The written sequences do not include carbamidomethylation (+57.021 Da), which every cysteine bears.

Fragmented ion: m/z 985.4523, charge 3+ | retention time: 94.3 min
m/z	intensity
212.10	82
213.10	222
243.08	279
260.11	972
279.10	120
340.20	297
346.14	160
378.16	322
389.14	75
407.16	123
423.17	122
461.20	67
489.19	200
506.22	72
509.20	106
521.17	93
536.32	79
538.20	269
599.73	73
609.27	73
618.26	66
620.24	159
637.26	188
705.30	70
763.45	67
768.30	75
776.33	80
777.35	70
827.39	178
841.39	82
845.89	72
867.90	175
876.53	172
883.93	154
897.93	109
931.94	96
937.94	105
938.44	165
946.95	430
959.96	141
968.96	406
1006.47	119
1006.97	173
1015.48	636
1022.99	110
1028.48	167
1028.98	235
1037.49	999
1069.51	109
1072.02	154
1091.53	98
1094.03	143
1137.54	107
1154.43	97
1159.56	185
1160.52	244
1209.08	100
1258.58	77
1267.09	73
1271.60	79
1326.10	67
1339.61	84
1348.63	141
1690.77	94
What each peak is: -
Assignment: no peptide assigned
Neutral mass: 2953.335 Da

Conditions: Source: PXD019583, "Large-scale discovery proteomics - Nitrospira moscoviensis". Organism: Nitrospira moscoviensis. Experimental condition: run type: fraction series; strain: M-1; genome: NZ_CP011801.1; material: cells; medium: NOB mineral salts medium with nitrite; setting: membrane bioreactor, steady state; extract: soluble protein fraction, high pH reversed-phase fractionated; fraction: high pH fraction 7. Cleavage enzyme: trypsin. Acquisition was done on Q Exactive.